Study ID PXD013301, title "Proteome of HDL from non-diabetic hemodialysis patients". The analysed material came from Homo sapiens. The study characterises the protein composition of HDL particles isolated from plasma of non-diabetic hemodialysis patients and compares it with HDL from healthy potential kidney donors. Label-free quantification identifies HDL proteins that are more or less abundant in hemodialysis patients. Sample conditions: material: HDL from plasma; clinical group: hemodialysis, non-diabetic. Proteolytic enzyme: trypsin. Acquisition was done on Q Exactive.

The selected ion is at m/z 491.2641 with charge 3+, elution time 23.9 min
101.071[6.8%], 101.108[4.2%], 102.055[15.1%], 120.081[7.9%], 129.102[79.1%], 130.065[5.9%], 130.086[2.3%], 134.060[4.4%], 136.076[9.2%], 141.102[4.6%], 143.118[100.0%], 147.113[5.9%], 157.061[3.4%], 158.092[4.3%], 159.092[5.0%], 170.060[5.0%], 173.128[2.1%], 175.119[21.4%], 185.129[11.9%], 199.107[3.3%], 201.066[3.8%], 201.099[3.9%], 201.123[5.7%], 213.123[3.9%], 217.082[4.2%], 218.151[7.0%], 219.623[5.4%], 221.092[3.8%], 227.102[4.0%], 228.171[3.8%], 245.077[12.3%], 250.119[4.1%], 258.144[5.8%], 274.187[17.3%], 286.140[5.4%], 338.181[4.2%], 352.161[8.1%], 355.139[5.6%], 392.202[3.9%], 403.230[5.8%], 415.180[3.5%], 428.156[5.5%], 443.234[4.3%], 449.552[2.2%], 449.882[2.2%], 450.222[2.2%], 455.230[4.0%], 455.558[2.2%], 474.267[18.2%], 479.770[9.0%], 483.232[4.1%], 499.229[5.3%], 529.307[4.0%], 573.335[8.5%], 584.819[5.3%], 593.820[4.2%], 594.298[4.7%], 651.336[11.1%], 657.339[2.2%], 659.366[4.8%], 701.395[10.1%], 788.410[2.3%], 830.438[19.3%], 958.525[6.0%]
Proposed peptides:
#1 (cam)-LDEVKEQVAEVR, 85%
Monoisotopic mass: 1470.7678 Da; Share of listed intensity explained: 54%; Cleavages seen: 11 of 11; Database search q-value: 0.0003; Protein's organism: Homo sapiens; Order taken from the database: none
Ions assigned: 175.119 y_1; 274.187 y_2; 403.230 y_3; 474.267 y_4; 573.335 y_5; 701.395 y_6; 830.438 y_7; 958.525 y_8; 479.770 y_8(2+); 529.307 y_9(2+); 593.820 y_10(2+); 651.336 y_11(2+); 286.140 b_2; 415.180 b_3; 450.222 b_7(2+); 158.092 y_1-17; 584.819 y_10-18(2+); 143.118 a_1; 258.144 a_2; 217.082 int. DE-28; 228.171 int. VK; 245.077 int. DE; 101.071 immonium Q; 101.108 immonium K; 102.055 immonium E